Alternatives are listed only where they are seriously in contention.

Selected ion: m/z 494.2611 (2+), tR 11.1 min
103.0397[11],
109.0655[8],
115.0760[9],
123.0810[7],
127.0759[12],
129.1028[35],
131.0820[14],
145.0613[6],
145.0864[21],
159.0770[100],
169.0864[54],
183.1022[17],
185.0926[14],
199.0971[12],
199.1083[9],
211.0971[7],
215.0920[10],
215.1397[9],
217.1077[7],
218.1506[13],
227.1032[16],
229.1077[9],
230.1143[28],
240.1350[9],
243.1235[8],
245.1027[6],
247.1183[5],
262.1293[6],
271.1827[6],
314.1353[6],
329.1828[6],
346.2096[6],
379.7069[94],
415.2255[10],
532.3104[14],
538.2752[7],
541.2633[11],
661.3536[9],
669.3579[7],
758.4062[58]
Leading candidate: TGAPESVQKA, probability 0.99
Molecular formula: C41H70N12O16
Theoretical neutral mass: 986.5033 Da
Mass error: +4.4 ppm
Bond coverage: 6 of 9
From protein: Far upstream element-binding protein 2 (Khsrp, Q3U0V1)
Protein positions: 196-205
Taxon: Mus musculus
Precursor neutral mass: 986.508 Da
Order not shown by the fragments: T1-G2, S6-V7, K9-A10
Ions assigned: b2 = 159.0770 | y7 2+ = 379.7069 | y7 = 758.4062 | b3 = 230.1143 | internal-PE = 227.1032 | a2 = 131.0820 | y5 = 532.3104 | y2 = 218.1506 | internal-PESVQ = 541.2633 | y8 2+ = 415.2255 | y6 = 661.3536 | internal-PE-CO = 199.1083 | internal-PESVQK = 669.3579 | y3 = 346.2096 | internal-PES = 314.1353 | y3-NH3 = 329.1828

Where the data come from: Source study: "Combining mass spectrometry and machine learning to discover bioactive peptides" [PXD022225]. The biological material was derived from Mus musculus. Recorded for this sample: material: brain; strain: C57BL/KS; genotype: Lepr db/+; health: lean control; time: age 15 weeks. No protease digestion was performed before the peptides were measured. Fragmentation method: HCD.